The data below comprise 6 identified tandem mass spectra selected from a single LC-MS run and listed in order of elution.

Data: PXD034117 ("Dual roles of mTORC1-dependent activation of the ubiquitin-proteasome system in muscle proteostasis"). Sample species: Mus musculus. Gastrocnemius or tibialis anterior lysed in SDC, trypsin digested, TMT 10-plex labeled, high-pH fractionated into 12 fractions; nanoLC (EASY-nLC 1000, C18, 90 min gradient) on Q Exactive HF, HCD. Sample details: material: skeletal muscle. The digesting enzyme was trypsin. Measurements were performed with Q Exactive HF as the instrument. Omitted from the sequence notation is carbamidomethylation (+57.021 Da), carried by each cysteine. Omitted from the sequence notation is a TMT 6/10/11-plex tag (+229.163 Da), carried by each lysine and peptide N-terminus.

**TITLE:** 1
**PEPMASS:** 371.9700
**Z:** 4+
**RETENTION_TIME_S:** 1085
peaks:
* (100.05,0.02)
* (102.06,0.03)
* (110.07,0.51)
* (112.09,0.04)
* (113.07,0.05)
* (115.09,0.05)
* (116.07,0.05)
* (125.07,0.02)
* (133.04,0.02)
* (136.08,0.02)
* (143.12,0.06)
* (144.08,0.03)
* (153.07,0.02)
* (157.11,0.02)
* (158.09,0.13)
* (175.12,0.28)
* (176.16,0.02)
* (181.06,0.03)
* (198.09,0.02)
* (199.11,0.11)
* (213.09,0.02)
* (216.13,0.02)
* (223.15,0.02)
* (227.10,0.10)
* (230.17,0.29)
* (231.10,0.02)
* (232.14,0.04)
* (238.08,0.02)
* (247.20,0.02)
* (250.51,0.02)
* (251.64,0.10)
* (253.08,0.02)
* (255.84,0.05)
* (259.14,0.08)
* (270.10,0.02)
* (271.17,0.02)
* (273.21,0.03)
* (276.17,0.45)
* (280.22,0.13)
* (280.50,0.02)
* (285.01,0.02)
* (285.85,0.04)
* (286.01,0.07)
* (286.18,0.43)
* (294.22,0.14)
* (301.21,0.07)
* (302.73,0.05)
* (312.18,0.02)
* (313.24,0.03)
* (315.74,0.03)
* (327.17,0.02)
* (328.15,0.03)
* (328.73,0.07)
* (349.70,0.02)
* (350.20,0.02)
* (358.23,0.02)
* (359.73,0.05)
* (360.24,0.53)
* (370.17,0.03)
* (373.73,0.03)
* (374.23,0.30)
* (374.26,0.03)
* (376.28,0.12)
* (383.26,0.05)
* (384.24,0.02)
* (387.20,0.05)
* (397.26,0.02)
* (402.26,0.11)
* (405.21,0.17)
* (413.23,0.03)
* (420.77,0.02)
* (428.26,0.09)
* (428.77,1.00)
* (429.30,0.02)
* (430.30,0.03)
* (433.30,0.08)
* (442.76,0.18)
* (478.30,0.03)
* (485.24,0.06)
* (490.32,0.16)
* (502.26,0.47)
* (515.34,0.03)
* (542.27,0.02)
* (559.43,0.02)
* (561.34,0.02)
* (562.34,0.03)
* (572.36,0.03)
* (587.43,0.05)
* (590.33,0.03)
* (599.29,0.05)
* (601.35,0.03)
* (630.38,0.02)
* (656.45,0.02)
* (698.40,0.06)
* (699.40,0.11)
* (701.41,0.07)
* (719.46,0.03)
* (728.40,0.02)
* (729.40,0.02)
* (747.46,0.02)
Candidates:
* KCHVPETR (very likely)
Cleavages seen: 7 of 7
Order taken from the database: none
Peak labels: 110.07 is imm(H), 502.26 is y4, 276.17 is y2, 374.23 is b2++, 230.17 is intact tag, 175.12 is y1, 442.76 is b3++, 405.21 is y3, 294.22 is b1++, 158.09 is y1-NH3, 251.64 is y4++, 259.14 is y2-NH3, 485.24 is y4-NH3, 587.43 is b1, 387.20 is y3-H2O, 112.09 is imm(R-NH3), 328.15 is internal PET, 719.46 is a2, 102.06 is imm(E), 747.46 is b2, 133.04 is imm(C(cam)), 559.43 is a1, 157.11 is y1-H2O
Probably co-isolated: ATLGETHR, 3+, precursor 371.88. Ions: 312.18 is y2, 402.26 is b2, 413.23 is y3, 515.34 is b3, 542.27 is y4, 572.36 is b4, 599.29 is y5, 701.41 is b5

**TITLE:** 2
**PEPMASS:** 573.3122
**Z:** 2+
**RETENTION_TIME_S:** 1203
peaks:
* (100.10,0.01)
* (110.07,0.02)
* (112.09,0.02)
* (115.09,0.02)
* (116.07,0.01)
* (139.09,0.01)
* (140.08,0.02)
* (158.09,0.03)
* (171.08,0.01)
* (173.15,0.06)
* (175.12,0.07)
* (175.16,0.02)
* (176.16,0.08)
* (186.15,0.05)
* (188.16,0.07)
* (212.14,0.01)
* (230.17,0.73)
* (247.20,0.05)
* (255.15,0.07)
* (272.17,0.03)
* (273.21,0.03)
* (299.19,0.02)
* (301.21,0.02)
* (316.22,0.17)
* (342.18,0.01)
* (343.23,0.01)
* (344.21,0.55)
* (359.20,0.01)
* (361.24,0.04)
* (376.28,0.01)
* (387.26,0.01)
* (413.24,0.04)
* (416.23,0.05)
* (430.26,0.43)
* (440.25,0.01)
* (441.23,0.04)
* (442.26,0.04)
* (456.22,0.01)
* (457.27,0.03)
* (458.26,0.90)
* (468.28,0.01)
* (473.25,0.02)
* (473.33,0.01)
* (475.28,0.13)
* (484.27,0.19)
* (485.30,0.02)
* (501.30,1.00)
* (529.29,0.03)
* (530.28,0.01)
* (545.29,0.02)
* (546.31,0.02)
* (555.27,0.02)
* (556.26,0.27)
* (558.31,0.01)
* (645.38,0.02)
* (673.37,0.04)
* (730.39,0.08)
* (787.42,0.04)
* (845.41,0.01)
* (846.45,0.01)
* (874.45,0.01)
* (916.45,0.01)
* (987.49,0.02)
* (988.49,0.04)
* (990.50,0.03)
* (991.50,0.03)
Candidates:
* ADGTVNSPR (very likely)
Cleavages seen: 7 of 8
Order taken from the database: T4-V5
Peak labels: 230.17 is intact tag, 730.39 is y7, 255.15 is y2-NH3, 175.12 is y1, 416.23 is b2, 673.37 is b5, 787.42 is b6, 158.09 is y1-NH3, 272.17 is y2, 273.21 is a1, 112.09 is imm(R-NH3), 301.21 is b1, 645.38 is a5, 473.25 is b3, 845.41 is y8, 456.22 is y4-NH3, 874.45 is b7, 342.18 is y3-NH3, 359.20 is y3, 846.45 is a7

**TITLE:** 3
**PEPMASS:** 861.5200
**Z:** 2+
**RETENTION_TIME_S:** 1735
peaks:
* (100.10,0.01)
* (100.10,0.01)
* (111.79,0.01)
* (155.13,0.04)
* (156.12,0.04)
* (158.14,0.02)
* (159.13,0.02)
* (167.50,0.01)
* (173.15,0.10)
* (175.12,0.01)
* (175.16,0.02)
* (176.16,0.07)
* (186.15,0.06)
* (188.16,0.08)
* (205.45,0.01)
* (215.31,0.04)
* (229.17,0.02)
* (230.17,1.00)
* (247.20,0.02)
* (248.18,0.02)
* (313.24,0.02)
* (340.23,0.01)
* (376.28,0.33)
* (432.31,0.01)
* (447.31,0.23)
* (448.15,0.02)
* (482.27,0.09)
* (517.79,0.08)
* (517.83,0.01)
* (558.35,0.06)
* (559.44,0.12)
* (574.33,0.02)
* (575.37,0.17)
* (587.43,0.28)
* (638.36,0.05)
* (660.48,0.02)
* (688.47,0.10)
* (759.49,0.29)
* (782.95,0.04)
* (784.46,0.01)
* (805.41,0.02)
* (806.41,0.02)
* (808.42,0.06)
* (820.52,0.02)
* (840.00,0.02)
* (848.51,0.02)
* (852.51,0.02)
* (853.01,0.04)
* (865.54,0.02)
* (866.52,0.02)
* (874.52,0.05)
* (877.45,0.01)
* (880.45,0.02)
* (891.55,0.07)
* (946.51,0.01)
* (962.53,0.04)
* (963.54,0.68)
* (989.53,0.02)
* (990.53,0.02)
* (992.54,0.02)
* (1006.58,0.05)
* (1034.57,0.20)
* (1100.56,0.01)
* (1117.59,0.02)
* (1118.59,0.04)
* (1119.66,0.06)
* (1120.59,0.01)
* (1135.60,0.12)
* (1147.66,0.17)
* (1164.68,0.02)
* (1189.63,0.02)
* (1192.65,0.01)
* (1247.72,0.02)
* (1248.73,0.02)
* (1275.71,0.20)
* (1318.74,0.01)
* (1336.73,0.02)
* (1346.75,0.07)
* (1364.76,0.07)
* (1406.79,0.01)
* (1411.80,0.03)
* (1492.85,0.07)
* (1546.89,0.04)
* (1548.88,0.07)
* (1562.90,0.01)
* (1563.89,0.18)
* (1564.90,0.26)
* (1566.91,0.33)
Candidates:
* KTCDALQAK (near certain)
Cleavages seen: 7 of 8
Order taken from the database: T2-C3
Peak labels: 230.17 is intact tag, 963.54 is b4, 376.28 is y1, 759.49 is y5, 587.43 is b1, 447.31 is y2, 1275.71 is b7, 1034.57 is b5, 575.37 is y3, 1147.66 is b6, 1135.60 is y8, 559.44 is a1, 482.27 is b4++, 517.79 is b5++, 1346.75 is b8, 1119.66 is a6, 558.35 is y3-NH3, 874.52 is y6, 638.36 is b7++, 1006.58 is a5, 853.01 is parent-NH3++, 448.15 is internal TCDA, 852.51 is parent-H2O++, 574.33 is b6++, 848.51 is b3, 1117.59 is y8-H2O, 820.52 is a3, 1248.73 is a7 iso1, 1247.72 is a7, 660.48 is a2, 946.51 is b4-NH3

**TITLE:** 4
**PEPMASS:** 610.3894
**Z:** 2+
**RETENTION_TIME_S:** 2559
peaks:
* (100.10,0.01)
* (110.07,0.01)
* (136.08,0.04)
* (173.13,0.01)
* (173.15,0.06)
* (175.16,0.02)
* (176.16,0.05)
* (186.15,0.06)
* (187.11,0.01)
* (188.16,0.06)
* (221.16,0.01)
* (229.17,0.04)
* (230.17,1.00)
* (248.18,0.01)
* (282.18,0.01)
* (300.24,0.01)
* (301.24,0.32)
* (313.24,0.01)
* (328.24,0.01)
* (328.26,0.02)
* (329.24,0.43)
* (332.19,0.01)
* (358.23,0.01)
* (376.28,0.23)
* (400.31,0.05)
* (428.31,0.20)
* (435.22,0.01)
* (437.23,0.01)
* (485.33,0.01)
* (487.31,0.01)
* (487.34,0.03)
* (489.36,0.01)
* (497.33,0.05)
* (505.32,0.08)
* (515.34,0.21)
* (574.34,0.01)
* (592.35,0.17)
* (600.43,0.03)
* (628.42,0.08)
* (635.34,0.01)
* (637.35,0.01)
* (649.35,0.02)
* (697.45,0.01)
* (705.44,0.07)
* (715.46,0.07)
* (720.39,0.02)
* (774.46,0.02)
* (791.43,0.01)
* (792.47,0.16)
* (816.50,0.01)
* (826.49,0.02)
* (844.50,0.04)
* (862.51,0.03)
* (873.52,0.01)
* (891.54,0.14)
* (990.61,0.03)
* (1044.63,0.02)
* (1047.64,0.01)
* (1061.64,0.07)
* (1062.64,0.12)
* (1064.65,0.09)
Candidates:
* VVSLSEK (near certain)
Cleavages seen: 6 of 6
Order taken from the database: none
Peak labels: 230.17 is intact tag, 329.24 is b1, 301.24 is a1, 376.28 is y1, 515.34 is b3, 428.31 is b2, 592.35 is y3, 792.47 is y5, 891.54 is y6, 628.42 is b4, 505.32 is y2, 705.44 is y4, 715.46 is b5, 497.33 is b3-H2O, 400.31 is a2, 844.50 is b6, 600.43 is a4, 487.34 is a3, 774.46 is y5-H2O, 826.49 is b6-H2O, 697.45 is b5-H2O, 487.31 is y2-H2O, 816.50 is a6, 187.11 is internal VS, 574.34 is y3-H2O, 873.52 is y6-H2O

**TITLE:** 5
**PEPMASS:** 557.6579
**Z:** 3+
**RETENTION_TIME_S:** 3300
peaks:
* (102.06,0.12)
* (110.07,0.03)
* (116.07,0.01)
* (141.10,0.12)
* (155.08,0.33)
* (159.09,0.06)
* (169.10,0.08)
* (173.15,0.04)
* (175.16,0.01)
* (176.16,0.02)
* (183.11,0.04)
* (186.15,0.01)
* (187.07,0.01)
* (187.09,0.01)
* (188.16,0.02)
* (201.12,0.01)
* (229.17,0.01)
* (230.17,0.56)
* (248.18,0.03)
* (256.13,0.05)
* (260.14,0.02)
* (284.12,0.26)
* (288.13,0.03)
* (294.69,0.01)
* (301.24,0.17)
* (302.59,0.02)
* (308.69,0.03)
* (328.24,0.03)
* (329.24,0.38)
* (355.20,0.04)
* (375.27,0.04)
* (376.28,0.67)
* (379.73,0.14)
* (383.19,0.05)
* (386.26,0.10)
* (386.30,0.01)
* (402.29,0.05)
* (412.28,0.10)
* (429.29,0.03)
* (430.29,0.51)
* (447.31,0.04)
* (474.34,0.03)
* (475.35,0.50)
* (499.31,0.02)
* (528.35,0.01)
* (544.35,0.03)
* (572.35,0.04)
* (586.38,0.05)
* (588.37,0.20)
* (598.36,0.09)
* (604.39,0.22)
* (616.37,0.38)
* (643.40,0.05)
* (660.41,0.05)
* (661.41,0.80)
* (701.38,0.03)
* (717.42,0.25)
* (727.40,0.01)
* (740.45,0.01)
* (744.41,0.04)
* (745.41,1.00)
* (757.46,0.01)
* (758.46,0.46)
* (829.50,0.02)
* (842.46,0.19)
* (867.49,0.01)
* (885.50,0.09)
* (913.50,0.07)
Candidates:
* VTWEPAPGEVK (near certain)
Cleavages seen: 10 of 10
Order taken from the database: none
Peak labels: 745.41 is b4, 661.41 is y4, 376.28 is y1, 230.17 is intact tag, 430.29 is b2, 475.35 is y2, 758.46 is y5, 616.37 is b3, 329.24 is b1, 155.08 is internal PG, 284.12 is internal PGE, 717.42 is a4, 604.39 is y3, 588.37 is a3, 842.46 is b5, 301.24 is a1, 379.73 is y5++, 141.10 is internal PA-CO, 102.06 is imm(E), 412.28 is b2-H2O, 598.36 is b3-H2O, 885.50 is a6, 169.10 is internal PA, 913.50 is b6, 159.09 is imm(W), 643.40 is y4-H2O, 586.38 is y3-H2O, 402.29 is a2, 383.19 is internal PGEV, 288.13 is internal TW, 260.14 is internal TW-CO, 829.50 is y6, 727.40 is b4-H2O, 187.07 is internal GE, 740.45 is y5-H2O

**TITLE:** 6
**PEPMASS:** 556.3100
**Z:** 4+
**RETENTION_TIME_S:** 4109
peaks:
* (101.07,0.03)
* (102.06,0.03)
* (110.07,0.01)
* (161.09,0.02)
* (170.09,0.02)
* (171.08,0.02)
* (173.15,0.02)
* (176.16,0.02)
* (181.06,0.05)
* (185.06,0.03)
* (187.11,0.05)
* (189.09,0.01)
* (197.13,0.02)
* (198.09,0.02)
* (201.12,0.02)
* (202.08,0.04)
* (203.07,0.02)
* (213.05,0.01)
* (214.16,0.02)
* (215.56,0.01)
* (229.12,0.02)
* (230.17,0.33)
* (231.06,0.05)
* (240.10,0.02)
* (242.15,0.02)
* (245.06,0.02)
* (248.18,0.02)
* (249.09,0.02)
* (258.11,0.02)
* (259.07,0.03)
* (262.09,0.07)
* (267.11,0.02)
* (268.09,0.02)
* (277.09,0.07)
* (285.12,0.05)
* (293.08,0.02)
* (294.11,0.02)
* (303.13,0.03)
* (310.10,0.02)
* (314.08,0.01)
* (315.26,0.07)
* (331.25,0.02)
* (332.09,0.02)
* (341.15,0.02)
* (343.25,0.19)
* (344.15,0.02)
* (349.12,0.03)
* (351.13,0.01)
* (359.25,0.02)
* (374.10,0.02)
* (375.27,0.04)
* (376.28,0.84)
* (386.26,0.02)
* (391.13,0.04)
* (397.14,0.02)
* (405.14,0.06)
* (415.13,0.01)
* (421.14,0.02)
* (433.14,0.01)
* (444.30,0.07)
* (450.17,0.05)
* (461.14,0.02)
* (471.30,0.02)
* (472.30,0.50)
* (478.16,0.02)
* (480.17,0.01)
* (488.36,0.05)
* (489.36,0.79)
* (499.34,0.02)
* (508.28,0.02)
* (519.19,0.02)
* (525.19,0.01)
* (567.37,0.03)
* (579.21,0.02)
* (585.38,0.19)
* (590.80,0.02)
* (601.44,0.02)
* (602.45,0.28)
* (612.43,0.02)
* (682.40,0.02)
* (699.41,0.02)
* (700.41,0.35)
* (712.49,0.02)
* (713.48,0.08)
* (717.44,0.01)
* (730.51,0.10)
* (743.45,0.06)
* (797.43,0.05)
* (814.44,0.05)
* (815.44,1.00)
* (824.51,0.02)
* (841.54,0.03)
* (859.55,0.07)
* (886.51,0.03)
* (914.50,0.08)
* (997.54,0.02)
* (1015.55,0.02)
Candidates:
* LELDDVTSNM(+15.99)EQIIK (near certain)
Cleavages seen: 12 of 14
Order taken from the database: S8-M10
Peak labels: 815.44 is b5, 376.28 is y1, 489.36 is y2, 472.30 is b2, 700.41 is b4, 230.17 is intact tag, 602.45 is y3, 585.38 is b3, 343.25 is b1, 730.51 is y4, 914.50 is b6, 713.48 is y4-NH3, 262.09 is internal NM(+15.99), 444.30 is a2, 859.55 is y5, 277.09 is internal M(+15.99)E, 315.26 is a1, 405.14 is internal M(+15.99)EQ, 797.43 is b5-H2O, 450.17 is internal TSNM(+15.99), 231.06 is internal DD, 285.12 is internal TSN-H2O, 202.08 is internal SN, 391.13 is internal NM(+15.99)E, 303.13 is internal TSN, 101.07 is imm(Q), 102.06 is imm(E), 349.12 is internal SNM(+15.99), 841.54 is y5-H2O, 567.37 is b3-H2O, 886.51 is a6, 259.07 is internal M(+15.99)E-H2O, 201.12 is internal VT, 240.10 is internal EQ-H2O, 712.49 is y4-H2O, 229.12 is internal LD, 171.08 is internal TS-H2O, 519.19 is internal NM(+15.99)EQ, 344.15 is internal LDD, 359.25 is y1-NH3, 1015.55 is b7, 249.09 is internal M(+15.99)E-CO, 997.54 is b7-H2O, 203.07 is internal DD-CO, 242.15 is internal QI, 682.40 is b4-H2O, 258.11 is internal EQ, 214.16 is internal QI-CO, 161.09 is internal TS-CO, 478.16 is internal SNM(+15.99)E, 189.09 is internal TS